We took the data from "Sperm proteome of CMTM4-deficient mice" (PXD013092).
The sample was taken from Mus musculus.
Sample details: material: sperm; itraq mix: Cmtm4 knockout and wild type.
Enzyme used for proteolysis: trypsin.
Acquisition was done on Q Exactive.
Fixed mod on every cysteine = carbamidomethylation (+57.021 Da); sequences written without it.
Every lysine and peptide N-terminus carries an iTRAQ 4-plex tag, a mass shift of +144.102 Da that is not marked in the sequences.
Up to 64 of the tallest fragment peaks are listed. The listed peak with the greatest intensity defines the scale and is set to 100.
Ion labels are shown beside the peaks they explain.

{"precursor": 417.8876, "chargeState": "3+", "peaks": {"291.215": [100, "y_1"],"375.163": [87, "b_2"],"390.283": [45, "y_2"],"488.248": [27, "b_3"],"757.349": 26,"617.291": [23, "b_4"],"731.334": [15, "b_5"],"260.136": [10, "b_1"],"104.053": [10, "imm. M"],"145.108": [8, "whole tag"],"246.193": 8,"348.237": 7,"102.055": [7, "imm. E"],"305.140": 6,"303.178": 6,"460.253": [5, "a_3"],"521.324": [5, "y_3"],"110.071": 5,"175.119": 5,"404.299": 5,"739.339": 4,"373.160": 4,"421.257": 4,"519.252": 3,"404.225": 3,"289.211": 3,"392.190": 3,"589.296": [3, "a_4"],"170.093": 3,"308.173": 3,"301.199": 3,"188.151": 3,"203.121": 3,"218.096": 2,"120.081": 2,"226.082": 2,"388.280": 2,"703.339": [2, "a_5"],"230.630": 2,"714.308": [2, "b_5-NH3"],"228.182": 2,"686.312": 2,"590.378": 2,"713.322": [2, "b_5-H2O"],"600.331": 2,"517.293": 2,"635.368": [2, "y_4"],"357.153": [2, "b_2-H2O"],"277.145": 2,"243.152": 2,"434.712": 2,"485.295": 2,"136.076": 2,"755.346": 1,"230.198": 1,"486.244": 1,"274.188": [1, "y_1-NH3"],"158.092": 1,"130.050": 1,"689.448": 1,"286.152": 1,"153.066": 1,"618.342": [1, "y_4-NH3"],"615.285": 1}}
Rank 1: DDIENMVK
Match probability: 99%
PTMs: only the fixed ones; Chemical formula: C47[13C]6H90N12[15N]2O18S; Calculated monoisotopic mass: 1250.6420 Da; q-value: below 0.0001; Protein: Stress-70 protein, mitochondrial (Hspa9, P38647); Residues: 556-563; Species: Mus musculus; Observed mass: 1250.641 Da; Residues the ladder does not order: none